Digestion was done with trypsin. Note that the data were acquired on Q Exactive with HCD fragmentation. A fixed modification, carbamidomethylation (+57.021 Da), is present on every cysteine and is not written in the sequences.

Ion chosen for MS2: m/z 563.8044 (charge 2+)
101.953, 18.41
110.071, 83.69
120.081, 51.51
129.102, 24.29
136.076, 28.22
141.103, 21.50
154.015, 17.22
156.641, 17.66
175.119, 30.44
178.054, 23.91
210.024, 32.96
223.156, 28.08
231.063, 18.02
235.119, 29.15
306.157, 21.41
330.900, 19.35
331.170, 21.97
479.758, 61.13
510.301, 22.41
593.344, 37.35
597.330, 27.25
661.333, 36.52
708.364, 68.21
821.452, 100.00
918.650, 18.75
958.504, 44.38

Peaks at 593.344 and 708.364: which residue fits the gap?
Measured gap 115.020 versus residue mass 115.027: a match to aspartate (D).

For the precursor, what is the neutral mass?
1125.594 Da = 2 × (m/z − 1.00728).

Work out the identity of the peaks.
175.119 y(1); 593.344 y(5); 708.364 y(6); 821.452 y(7); 958.504 y(8); 479.758 y(8)(2+); 306.157 b(3); 141.103 a(2); 235.119 int PH; 110.071 H immonium; 120.081 F immonium

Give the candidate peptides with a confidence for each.
APHLDALSFR (confidence 0.99)